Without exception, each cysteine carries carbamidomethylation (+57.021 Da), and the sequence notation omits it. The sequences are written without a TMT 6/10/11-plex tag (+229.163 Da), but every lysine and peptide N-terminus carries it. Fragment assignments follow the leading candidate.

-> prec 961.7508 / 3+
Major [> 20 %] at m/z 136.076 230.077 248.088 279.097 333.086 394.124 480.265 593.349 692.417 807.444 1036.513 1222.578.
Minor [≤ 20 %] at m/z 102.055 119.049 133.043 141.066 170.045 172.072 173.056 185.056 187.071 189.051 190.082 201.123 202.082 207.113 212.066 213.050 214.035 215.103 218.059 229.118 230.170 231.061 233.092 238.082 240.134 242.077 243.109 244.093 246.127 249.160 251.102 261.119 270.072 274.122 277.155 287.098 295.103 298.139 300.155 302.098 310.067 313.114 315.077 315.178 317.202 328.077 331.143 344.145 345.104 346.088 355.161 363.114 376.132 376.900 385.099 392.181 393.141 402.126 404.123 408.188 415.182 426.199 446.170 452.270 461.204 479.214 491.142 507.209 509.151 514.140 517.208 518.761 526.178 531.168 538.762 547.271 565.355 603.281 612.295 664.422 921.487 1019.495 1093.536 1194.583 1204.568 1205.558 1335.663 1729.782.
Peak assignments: 248.088 y2+, 363.114 y3+, 526.178 y4+, 317.202 b1+, 480.265 b2+, 593.349 b3+, 692.417 b4+, 807.444 b5+, 921.487 b6+, 1036.513 b7+, 1093.536 b8+, 1222.578 b9+, 1335.663 b10+, 230.077 y2-H2O+, 231.061 y2-NH3+, 345.104 y3-H2O+, 346.088 y3-NH3+, 509.151 y4-NH3+, 1019.495 b7-NH3+, 1204.568 b9-H2O+, 1205.558 b9-NH3+, 452.270 a2+, 565.355 a3+, 664.422 a4+, 1194.583 a9+, 173.056 int. DG, 187.071 int. GE, 201.123 int. DI-CO, 215.103 int. VD, 218.059 int. GC, 229.118 int. DI, 244.093 int. ADG, 246.127 int. CI-CO, 249.160 int. YL-CO, 251.102 int. YD-CO, 274.122 int. CI, 277.155 int. YL, 279.097 int. YD, 287.098 int. NDG, 300.155 int. GEI, 302.098 int. DGE, 331.143 int. GCI, 333.086 int. DGC, 344.145 int. DDI, 392.181 int. IYD, 393.141 int. YDN, 394.124 int. YDD, 402.126 int. DNDG, 404.123 int. ADGC, 415.182 int. DGEI, 446.170 int. DGCI, 507.209 int. IYDD, 102.055 immonium E, 133.043 immonium C(cam), 136.076 immonium Y, 230.170 whole tag
Suggested sequence: SYLVDNDGEIYDDIADGCIYDND - 99%
Modifications: only the fixed ones; Molecular formula: C120[13C]4H180N27[15N]O49S; Theoretical neutral mass: 2882.2279 Da; From protein: FYN-binding protein 1 (Fyb1, O35601); Protein positions: 797-819; Measured neutral mass: 2882.231 Da; Residues the ladder does not order: Y11-I19, N22-D23

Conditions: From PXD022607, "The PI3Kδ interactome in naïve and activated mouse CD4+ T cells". This one is from Mus musculus. Conditions of this sample: material: CD4+ T cell blasts; extract: streptavidin affinity purification; mixed: p110δ-AviTag vs control pull-down, unstimulated vs TCR-stimulated. Proteins were digested with trypsin. The mass spectrometer used was Q Exactive Plus, with HCD as the fragmentation method.